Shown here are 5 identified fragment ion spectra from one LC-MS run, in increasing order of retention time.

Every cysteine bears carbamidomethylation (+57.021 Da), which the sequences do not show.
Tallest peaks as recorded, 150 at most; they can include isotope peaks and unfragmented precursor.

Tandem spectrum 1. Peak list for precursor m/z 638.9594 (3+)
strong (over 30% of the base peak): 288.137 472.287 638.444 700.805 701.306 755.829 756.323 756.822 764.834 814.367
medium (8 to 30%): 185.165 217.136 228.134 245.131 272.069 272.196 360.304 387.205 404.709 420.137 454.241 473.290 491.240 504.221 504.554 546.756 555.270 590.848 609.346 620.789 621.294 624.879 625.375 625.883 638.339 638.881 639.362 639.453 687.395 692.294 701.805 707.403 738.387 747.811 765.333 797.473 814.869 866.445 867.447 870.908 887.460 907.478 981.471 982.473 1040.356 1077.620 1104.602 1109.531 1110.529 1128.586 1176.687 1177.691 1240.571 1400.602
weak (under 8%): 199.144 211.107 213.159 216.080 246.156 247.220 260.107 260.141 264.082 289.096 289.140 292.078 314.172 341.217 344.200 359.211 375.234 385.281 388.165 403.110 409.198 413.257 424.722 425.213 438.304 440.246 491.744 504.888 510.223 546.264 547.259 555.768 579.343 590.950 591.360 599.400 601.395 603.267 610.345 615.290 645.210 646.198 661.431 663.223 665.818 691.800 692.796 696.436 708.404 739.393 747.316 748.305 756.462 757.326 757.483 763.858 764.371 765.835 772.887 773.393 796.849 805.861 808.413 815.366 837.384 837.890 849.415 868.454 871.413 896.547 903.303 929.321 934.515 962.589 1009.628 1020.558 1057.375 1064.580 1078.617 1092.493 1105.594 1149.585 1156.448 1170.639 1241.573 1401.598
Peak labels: internal-LV-28 = 185.165 | internal-LV = 213.159 | y4-17^2 = 228.134 | internal-MQ = 260.107 | a2 = 260.141 | internal-CM-28 = 264.082 | b2 = 288.137 | internal-QC = 289.096 | b2 isotope = 289.140 | internal-CM = 292.078 | internal-LVQ = 341.217 | a3 = 359.211 | y3 = 375.234 | b3 = 387.205 | internal-VQC = 388.165 | internal-QCM = 420.137 | y7-18^2 = 424.722 | y7-17^2 = 425.213 | y4 = 472.287 | y4 isotope = 473.290 | y8^2 = 491.240 | y8^2 isotope = 491.744 | y12^3 = 510.223 | y9-18^2 = 546.264 | y9-17^2 = 546.756 | y9-17^2 isotope = 547.259 | y9^2 = 555.270 | y9^2 isotope = 555.768 | y5 = 609.346 | y5 isotope = 610.345 | y10^2 = 620.789 | y10^2 isotope = 621.294 | y11-18^2 = 691.800 | y11-17^2 = 692.294 | y11-17^2 isotope = 692.796 | y11^2 = 700.805 | y11^2 isotope = 701.306 | y11^2 2nd isotope = 701.805 | y6 = 738.387 | y6 isotope = 739.393 | y12-18^2 = 755.829 | y12-17^2 = 756.323 | y12-17^2 isotope = 756.822 | y12-17^2 2nd isotope = 757.326 | y12^2 = 764.834 | y12^2 isotope = 765.333 | y12^2 2nd isotope = 765.835 | y13-17^2 = 805.861 | y13^2 = 814.367 | y13^2 isotope = 814.869 | y13^2 2nd isotope = 815.366 | y7-17 = 849.415 | y7 = 866.445 | y7 isotope = 867.447 | y7 2nd isotope = 868.454 | y14^2 = 870.908 | y14^2 isotope = 871.413 | y8 = 981.471 | y8 isotope = 982.473 | y9 = 1109.531 | y9 isotope = 1110.529 | y10 = 1240.571 | y10 isotope = 1241.573 | y11 = 1400.602 | y11 isotope = 1401.598
Suggested sequence: (+43.01)-MLVQCMQDQEHPSIR
ID confidence: 99%
Other possibilities: none
Organism: Homo sapiens

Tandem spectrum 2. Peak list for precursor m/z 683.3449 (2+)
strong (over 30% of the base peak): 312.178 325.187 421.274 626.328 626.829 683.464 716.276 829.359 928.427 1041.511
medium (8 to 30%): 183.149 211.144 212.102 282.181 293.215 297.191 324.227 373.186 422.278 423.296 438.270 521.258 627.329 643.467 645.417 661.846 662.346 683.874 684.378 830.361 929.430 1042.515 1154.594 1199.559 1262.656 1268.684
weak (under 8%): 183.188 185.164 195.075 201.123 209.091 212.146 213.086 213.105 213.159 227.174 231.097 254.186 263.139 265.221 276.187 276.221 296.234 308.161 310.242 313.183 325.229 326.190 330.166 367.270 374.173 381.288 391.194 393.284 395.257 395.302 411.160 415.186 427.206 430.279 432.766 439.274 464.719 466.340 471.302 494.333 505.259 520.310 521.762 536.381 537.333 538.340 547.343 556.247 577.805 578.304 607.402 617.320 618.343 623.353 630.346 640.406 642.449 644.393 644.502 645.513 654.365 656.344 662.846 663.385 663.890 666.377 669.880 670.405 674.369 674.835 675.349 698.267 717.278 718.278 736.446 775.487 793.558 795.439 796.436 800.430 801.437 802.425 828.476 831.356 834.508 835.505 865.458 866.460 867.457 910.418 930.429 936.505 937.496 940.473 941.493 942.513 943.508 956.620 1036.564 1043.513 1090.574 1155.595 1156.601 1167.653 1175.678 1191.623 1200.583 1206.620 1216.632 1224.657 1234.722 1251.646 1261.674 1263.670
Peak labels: internal-PL-28 = 183.149 | internal-LV-28 = 185.164 | internal-PL = 211.144 | b2 = 212.102 | internal-PL isotope = 212.146 | b2 isotope = 213.105 | internal-LV = 213.159 | internal-LL = 227.174 | a3 = 297.191 | y2 = 312.178 | y2 isotope = 313.183 | internal-PLL = 324.227 | b3 = 325.187 | internal-PLL isotope = 325.229 | b3 isotope = 326.190 | y6^2 = 415.186 | internal-PLLV = 423.296 | y3 = 427.206 | b4 = 438.270 | b4 isotope = 439.274 | y7^2 = 464.719 | y8^2 = 521.258 | y8^2 isotope = 521.762 | internal-PLLVL = 536.381 | b5 = 537.333 | b5 isotope = 538.340 | y4 = 556.247 | y9^2 = 577.805 | y9^2 isotope = 578.304 | y10-18^2 = 617.320 | y10^2 = 626.328 | y10^2 isotope = 626.829 | y10^2 2nd isotope = 627.329 | parent-17^2 = 674.835 | y5-18 = 698.267 | y5 = 716.276 | y5 isotope = 717.278 | y5 2nd isotope = 718.278 | y6 = 829.359 | y6 isotope = 830.361 | y7-18 = 910.418 | y7 = 928.427 | y7 isotope = 929.430 | y7 2nd isotope = 930.429 | y8 = 1041.511 | y8 isotope = 1042.515 | y8 2nd isotope = 1043.513 | y9 = 1154.594 | y9 isotope = 1155.595 | y9 2nd isotope = 1156.601 | y10 = 1251.646
Suggested sequence: (+43.01)-APLLVLCEDHR
ID confidence: 90%
Other possibilities: none
Organism: Homo sapiens

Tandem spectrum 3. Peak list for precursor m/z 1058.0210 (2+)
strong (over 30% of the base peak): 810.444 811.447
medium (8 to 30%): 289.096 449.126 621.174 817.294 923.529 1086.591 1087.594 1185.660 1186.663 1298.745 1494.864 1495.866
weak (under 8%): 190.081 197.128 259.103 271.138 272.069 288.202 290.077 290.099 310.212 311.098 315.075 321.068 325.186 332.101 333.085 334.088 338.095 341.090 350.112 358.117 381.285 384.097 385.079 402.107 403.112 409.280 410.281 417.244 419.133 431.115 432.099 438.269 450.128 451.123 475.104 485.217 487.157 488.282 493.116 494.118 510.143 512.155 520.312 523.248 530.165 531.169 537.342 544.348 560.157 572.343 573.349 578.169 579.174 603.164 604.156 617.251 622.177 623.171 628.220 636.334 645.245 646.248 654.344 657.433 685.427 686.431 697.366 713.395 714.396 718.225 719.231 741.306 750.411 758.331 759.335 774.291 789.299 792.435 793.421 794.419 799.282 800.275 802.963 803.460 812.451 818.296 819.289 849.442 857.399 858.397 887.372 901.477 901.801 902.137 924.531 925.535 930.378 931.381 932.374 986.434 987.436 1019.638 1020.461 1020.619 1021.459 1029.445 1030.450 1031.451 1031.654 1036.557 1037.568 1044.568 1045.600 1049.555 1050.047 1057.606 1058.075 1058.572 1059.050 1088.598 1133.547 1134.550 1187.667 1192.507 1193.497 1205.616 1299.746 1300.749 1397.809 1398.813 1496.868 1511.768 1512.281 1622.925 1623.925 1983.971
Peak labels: internal-PV = 197.128 | y2 = 288.202 | internal-CQ = 289.096 | internal-CQ isotope = 290.099 | internal-PVL = 310.212 | b2-18 = 315.075 | internal-CC = 321.068 | internal-QPV = 325.186 | b2 = 333.085 | b2 isotope = 334.088 | internal-PVLV = 409.280 | internal-PVLV isotope = 410.281 | y3 = 417.244 | internal-QPVL = 438.269 | internal-CCQ = 449.126 | internal-CCQ isotope = 450.128 | b3-18 = 475.104 | internal-CQPV = 485.217 | y4 = 488.282 | b3 = 493.116 | b3 isotope = 494.118 | internal-PPQAE = 523.248 | internal-PVLVY = 572.343 | internal-PVLVY isotope = 573.349 | b4-18 = 603.164 | b4 = 621.174 | b4 isotope = 622.177 | internal-PPQAEL = 636.334 | internal-PVLVYI = 685.427 | internal-PVLVYI isotope = 686.431 | y6 = 713.395 | y6 isotope = 714.396 | b5 = 718.225 | b5 isotope = 719.231 | a6 = 789.299 | y7-18 = 792.435 | y7-17 = 793.421 | y7-17 isotope = 794.419 | b6-18 = 799.282 | b6-17 = 800.275 | y14-18^2 = 802.963 | y14-18^2 isotope = 803.460 | y7 = 810.444 | y7 isotope = 811.447 | y7 2nd isotope = 812.451 | b6 = 817.294 | b6 isotope = 818.296 | y8 = 923.529 | y8 isotope = 924.531 | y8 2nd isotope = 925.535 | b7 = 930.378 | b7 isotope = 931.381 | b8 = 1029.445 | b8 isotope = 1030.450 | b8 2nd isotope = 1031.451 | y9 = 1086.591 | y9 isotope = 1087.594 | y9 2nd isotope = 1088.598 | y10 = 1185.660 | y10 isotope = 1186.663 | y10 2nd isotope = 1187.667 | b9 = 1192.507 | y11 = 1298.745 | y11 isotope = 1299.746 | y11 2nd isotope = 1300.749 | y12 = 1397.809 | y12 isotope = 1398.813 | y13 = 1494.864 | y13 isotope = 1495.866 | y13 2nd isotope = 1496.868 | y14 = 1622.925 | y14 isotope = 1623.925
Suggested sequence: (+43.01)-ECCQPVLVYIPPQAELR
ID confidence: 99%
Other possibilities: none
Organism: Homo sapiens

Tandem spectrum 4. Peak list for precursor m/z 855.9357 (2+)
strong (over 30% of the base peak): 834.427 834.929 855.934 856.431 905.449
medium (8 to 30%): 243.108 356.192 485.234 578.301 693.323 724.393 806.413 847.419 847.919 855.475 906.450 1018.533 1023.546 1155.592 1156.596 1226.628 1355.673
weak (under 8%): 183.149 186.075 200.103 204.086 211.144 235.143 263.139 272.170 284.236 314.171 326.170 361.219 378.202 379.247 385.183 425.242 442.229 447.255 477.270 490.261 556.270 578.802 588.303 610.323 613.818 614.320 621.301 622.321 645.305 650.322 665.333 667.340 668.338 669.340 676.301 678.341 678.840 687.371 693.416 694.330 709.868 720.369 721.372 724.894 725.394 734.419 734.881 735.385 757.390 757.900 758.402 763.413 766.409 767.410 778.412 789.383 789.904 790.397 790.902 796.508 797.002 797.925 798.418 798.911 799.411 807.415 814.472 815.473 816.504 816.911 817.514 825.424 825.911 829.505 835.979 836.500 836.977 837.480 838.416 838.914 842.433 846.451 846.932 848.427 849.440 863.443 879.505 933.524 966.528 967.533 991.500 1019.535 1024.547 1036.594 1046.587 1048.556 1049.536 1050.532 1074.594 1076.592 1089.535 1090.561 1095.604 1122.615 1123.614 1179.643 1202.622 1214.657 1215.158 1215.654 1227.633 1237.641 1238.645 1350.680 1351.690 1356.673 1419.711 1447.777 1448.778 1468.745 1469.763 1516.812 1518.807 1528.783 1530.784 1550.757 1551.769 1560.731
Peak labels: b2 = 243.108 | internal-LEA = 314.171 | b3 = 356.192 | y3 = 361.219 | internal-QLEA = 442.229 | b4 = 485.234 | y4 = 490.261 | b5 = 556.270 | y10^2 = 578.301 | y10^2 isotope = 578.802 | y11^2 = 613.818 | y11^2 isotope = 614.320 | y5 = 621.301 | a6 = 665.333 | y12-18^2 = 669.340 | b6-17 = 676.301 | y12^2 = 678.341 | y12^2 isotope = 678.840 | b6 = 693.323 | b6 isotope = 694.330 | y6 = 720.369 | y6 isotope = 721.372 | y13^2 = 734.881 | y13^2 isotope = 735.385 | b7-17 = 789.383 | y14-18^2 = 789.904 | y14-17^2 = 790.397 | y14-17^2 isotope = 790.902 | y14^2 = 798.911 | y14^2 isotope = 799.411 | b7 = 806.413 | b7 isotope = 807.415 | parent-18^2 = 846.932 | parent-17^2 = 847.419 | parent-17^2 isotope = 847.919 | parent-17^2 2nd isotope = 848.427 | parent^2 = 855.934 | parent^2 isotope = 856.431 | b8 = 863.443 | y8 = 905.449 | y8 isotope = 906.450 | b9 = 991.500 | y9 = 1018.533 | y9 isotope = 1019.535 | b10 = 1090.561 | y10 = 1155.592 | y10 isotope = 1156.596 | y11 = 1226.628 | y11 isotope = 1227.633 | y12 = 1355.673 | y12 isotope = 1356.673 | y13 = 1468.745
Suggested sequence: (+43.01)-AQLEAHLGQVMESVR
ID confidence: 99%
Other possibilities: none
Organism: Homo sapiens

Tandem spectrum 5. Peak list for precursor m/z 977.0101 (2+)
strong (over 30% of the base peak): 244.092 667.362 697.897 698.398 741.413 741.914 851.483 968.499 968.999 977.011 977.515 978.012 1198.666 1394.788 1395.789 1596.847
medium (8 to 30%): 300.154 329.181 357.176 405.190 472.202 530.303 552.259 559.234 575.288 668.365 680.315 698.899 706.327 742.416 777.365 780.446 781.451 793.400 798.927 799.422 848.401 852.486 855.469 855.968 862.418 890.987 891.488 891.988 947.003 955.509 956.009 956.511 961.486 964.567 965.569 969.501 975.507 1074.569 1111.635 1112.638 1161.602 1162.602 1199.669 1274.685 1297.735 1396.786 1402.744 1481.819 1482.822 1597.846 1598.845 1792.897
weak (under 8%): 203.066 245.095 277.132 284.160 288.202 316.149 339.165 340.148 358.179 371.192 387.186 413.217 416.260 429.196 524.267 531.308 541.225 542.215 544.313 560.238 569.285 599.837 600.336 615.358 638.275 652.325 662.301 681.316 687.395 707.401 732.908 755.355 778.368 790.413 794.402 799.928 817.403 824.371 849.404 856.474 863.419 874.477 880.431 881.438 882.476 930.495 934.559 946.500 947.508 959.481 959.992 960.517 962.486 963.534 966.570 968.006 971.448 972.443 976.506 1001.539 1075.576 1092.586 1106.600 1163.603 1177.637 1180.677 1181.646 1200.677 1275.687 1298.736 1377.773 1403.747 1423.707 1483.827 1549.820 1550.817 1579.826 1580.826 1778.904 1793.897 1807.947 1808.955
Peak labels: internal-DS = 203.066 | b2 = 244.092 | b2 isotope = 245.095 | internal-SPV = 284.160 | y2 = 288.202 | internal-AID = 300.154 | internal-IDS = 316.149 | a3 = 329.181 | b3-18 = 339.165 | b3 = 357.176 | b3 isotope = 358.179 | internal-SPVS = 371.192 | internal-AIDS = 387.186 | y3 = 416.260 | b4 = 472.202 | y4 = 530.303 | y4 isotope = 531.308 | b5-18 = 541.225 | internal-PVSFL = 544.313 | b5 = 559.234 | b5 isotope = 560.238 | y10^2 = 599.837 | y10^2 isotope = 600.336 | b6-18 = 638.275 | y5 = 667.362 | y5 isotope = 668.365 | y12^2 = 697.897 | y12^2 isotope = 698.398 | y12^2 2nd isotope = 698.899 | y13^2 = 741.413 | y13^2 isotope = 741.914 | y13^2 2nd isotope = 742.416 | b7 = 755.355 | y6 = 780.446 | y6 isotope = 781.451 | y14-17^2 = 790.413 | y14^2 = 798.927 | y14^2 isotope = 799.422 | y14^2 2nd isotope = 799.928 | b8-18 = 824.371 | y7 = 851.483 | y7 isotope = 852.486 | y15^2 = 855.469 | y15^2 isotope = 855.968 | y15^2 2nd isotope = 856.474 | y16-17^2 = 882.476 | y16^2 = 890.987 | y16^2 isotope = 891.488 | y16^2 2nd isotope = 891.988 | y8 = 964.567 | y8 isotope = 965.569 | y8 2nd isotope = 966.570 | parent-18^2 = 968.006 | parent-17^2 = 968.499 | parent-17^2 isotope = 968.999 | parent-17^2 2nd isotope = 969.501 | b9-18 = 971.448 | b9-18 isotope = 972.443 | parent^2 = 977.011 | parent^2 isotope = 977.515 | parent^2 2nd isotope = 978.012 | y9 = 1111.635 | y9 isotope = 1112.638 | y10-17 = 1181.646 | y10 = 1198.666 | y10 isotope = 1199.669 | y10 2nd isotope = 1200.677 | y11 = 1297.735 | y11 isotope = 1298.736 | y12-17 = 1377.773 | y12 = 1394.788 | y12 isotope = 1395.789 | y12 2nd isotope = 1396.786 | b13 = 1423.707 | y13 = 1481.819 | y13 isotope = 1482.822 | y13 2nd isotope = 1483.827 | y14-17 = 1579.826 | y14-17 isotope = 1580.826 | y14 = 1596.847 | y14 isotope = 1597.846 | y14 2nd isotope = 1598.845 | b16 = 1778.904
Suggested sequence: (+43.01)-EAIDSPVSFLALHNQIR
ID confidence: 99%
Other possibilities: none
Organism: Homo sapiens

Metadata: Organism of origin: Homo sapiens. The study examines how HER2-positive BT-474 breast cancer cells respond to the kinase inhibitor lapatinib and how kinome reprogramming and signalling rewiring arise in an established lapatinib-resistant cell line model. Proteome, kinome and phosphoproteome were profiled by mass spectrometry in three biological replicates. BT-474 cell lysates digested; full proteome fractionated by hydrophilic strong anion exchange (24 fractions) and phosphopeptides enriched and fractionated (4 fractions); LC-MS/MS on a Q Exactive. Recorded for this sample: strain: BT-474; material: cultured breast cancer cells; extract: full proteome, hydrophilic strong anion exchange fractionation; fraction: 9. Protease: trypsin. The spectra were recorded with HCD fragmentation.